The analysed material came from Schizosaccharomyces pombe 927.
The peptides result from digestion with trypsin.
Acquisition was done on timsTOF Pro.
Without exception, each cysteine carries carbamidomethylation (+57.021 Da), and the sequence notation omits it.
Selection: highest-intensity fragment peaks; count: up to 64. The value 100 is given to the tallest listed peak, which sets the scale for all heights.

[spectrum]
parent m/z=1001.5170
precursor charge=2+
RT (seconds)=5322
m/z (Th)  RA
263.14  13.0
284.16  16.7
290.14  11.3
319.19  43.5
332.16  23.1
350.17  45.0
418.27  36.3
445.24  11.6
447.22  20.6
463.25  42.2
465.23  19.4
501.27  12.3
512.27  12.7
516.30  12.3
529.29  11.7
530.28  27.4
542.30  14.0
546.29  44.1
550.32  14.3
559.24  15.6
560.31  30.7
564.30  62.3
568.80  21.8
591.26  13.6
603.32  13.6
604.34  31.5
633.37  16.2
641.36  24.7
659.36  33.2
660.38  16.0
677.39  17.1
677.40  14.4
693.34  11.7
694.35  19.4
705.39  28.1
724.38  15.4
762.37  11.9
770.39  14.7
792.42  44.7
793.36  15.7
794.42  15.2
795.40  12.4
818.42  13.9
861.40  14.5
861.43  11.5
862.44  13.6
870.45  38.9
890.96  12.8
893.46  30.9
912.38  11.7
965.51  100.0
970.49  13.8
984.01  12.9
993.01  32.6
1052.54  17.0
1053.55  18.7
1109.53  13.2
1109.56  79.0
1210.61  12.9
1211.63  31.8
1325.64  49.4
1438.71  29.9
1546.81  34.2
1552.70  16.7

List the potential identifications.
VYSLTLDTGSPYTWVTAK (secure, 99%)

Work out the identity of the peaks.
{"y3": 319.19, "y4": 418.27, "y5": 604.34, "y6": 705.39, "y8": 965.51, "y9": 1052.54, "y10": 1109.56, "y11": 1210.61, "y12": 1325.64, "y13": 1438.71, "y14 2+": 770.39, "y16 2+": 870.45, "b2": 263.14, "b3": 350.17, "b4": 463.25, "b5": 564.30, "b6": 677.39, "b7": 792.42, "b8": 893.46, "y15-NH3 2+": 818.42, "y16-H2O 2+": 861.43, "b3-H2O": 332.16, "b4-H2O": 445.24, "b5-H2O": 546.29, "precursor-NH3 2+": 993.01, "YSLT internal": 465.23, "y9 13C": 1053.55}

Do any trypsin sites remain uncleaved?
No site was missed.

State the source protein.
Aspartic proteinase sxa1 (sxa1, P32834), residues 88 to 105.